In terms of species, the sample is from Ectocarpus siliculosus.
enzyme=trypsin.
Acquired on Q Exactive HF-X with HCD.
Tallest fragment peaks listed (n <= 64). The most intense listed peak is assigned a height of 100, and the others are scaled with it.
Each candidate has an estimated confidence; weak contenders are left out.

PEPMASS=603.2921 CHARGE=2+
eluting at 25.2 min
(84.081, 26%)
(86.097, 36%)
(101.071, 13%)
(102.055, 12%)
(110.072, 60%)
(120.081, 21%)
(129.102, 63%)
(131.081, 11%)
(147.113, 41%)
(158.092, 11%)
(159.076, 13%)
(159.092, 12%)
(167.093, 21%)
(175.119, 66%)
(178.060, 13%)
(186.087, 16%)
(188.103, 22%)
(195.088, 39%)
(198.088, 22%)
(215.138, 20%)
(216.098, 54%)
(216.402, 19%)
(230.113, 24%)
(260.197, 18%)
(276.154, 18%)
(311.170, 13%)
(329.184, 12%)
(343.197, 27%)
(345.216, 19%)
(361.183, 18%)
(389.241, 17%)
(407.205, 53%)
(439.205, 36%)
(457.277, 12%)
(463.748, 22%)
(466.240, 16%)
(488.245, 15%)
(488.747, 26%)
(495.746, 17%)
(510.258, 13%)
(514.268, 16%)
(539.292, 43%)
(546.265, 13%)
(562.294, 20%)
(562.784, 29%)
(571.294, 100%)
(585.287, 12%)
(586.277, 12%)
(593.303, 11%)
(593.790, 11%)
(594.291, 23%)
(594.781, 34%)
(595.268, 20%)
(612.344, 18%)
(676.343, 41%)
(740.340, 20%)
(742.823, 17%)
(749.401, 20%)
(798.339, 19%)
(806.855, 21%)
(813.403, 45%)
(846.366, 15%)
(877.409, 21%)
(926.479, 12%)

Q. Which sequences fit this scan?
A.
#1 NTLHM[+15.9949]LM[+15.9949]GTR (confidence 99%)

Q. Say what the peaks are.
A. 175.119 is y1; 593.303 is y5; 740.340 is y6; 877.409 is y7; 439.205 is y7++; 495.746 is y8++; 546.265 is y9++; 216.098 is b2; 329.184 is b3; 466.240 is b4; 158.092 is y1-NH3; 676.343 is y6-CH4SO; 813.403 is y7-CH4SO; 407.205 is y7-CH4SO++; 463.748 is y8-CH4SO++; 514.268 is y9-CH4SO++; 198.088 is b2-H2O; 311.170 is b3-H2O; 595.268 is b5-H2O; 188.103 is a2; 571.294 is p-CH4SO++; 594.291 is p-H2O++; 594.781 is p-NH3++; 86.097 is Imm-L/I; 110.072 is Imm-H

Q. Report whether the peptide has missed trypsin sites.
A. It has none.

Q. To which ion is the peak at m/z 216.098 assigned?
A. That's b2 at m/z 216.098, in other words the first 2 residues (NT), charge 1+.